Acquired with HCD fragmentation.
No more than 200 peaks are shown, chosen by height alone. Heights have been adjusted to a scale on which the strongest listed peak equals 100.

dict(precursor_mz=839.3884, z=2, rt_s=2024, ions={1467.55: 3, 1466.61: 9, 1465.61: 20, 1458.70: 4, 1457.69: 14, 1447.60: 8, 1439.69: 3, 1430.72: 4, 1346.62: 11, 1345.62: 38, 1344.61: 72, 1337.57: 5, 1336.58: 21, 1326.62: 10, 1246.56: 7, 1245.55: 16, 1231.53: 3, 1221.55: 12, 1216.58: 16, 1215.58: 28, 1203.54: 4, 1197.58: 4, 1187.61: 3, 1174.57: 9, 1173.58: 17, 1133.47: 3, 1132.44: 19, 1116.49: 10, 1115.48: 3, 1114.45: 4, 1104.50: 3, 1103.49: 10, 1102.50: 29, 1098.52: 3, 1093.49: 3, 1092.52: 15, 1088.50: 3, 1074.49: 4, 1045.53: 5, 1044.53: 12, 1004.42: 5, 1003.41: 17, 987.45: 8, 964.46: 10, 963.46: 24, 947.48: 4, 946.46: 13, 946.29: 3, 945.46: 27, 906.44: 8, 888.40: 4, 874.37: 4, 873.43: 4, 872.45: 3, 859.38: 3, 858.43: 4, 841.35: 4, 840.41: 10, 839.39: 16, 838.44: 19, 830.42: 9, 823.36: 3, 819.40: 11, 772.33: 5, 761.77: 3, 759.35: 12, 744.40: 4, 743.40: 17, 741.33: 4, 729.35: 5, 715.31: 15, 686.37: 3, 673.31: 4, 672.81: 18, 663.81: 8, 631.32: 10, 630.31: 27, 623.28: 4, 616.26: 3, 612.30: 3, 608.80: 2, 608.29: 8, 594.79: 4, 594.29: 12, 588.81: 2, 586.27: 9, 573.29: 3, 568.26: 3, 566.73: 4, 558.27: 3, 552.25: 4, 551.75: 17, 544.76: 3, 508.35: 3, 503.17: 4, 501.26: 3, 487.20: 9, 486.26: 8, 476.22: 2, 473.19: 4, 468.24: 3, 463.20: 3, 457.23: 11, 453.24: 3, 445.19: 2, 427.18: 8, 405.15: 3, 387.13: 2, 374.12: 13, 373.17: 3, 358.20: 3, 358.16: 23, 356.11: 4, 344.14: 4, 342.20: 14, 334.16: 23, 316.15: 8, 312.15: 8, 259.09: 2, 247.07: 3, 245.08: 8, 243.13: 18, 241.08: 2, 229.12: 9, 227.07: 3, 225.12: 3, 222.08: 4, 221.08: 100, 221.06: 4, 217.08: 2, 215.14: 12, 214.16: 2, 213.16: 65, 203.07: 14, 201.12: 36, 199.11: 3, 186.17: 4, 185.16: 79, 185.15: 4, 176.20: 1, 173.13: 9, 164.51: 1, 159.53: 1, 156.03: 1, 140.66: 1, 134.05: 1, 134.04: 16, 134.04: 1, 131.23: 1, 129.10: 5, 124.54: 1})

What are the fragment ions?
134.04 [y1 +D]; 221.08 [y2 +S]; 334.16 [y3 +L]; 463.20 [y4 +E]; 819.40 [y7 +KDI]; 906.44 [y8 +S]; 963.46 [y9 +G]; 1092.52 [y10 +E]; 1221.55 [y11 +E]; 1336.58 [y12 +D]; 1465.61 [y13 +E]; 213.16 [b2 +VL]; 342.20 [b3 +E]; 457.23 [b4 +D]; 586.27 [b5 +E]; 715.31 [b6 +E]; 772.33 [b7 +G]; 859.38 [b8 +S]; 987.45 [b9 +K]; 1102.50 [b10 +D]; 551.75 [b10++]; 1215.58 [b11 +I]; 608.29 [b11++]; 1344.61 [b12 +E]; 672.81 [b12++]; 1457.69 [b13 +L]; 729.35 [b13++]; 203.07 [y2-H2O]; 316.15 [y3-H2O]; 445.19 [y4-H2O]; 558.27 [y5-H2O]; 945.46 [y9-H2O]; 1074.49 [y10-H2O]; 1203.54 [y11-H2O]; 1447.60 [y13-H2O]; 568.26 [b5-H2O]; 841.35 [b8-H2O]; 1197.58 [b11-H2O]; 1326.62 [b12-H2O]; 663.81 [b12-H2O++]; 1439.69 [b13-H2O]; 185.16 [a2]; 839.39 [precursor++]; 173.13 [LS-CO internal]; 201.12 [LS internal]; 215.14 [LE-CO internal]; 217.08 [ED-CO internal]; 225.12 [LE-H2O internal]; 227.07 [ED-H2O internal]; 229.12 [DI internal]; 241.08 [EE-H2O internal]; 243.13 [LE internal]; 245.08 [ED internal]; 259.09 [EE internal]; 356.11 [EDE-H2O internal]; 358.16 [LED internal]; 374.12 [EDE internal]; 486.26 [KDIE internal]; 487.20 [LEDE internal]; 503.17 [EDEE internal]; 186.17 [a2 iso1]; 214.16 [b2 iso1]; 222.08 [y2 iso1]; 552.25 [b10++ iso1]; 673.31 [b12++ iso1]; 946.46 [y9-H2O iso1]; 964.46 [y9 iso1]; 1103.49 [b10 iso1]; 1104.50 [b10 iso2]; 1216.58 [b11 iso1]; 1337.57 [y12 iso1]; 1345.62 [b12 iso1]; 1346.62 [b12 iso2]; 1458.70 [b13 iso1]; 1466.61 [y13 iso1]

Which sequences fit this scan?
VLEDEEGSKDIELSD 99%

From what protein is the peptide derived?
Exosome complex component RRP42 (EXOSC7, Q15024), residues 170 to 184.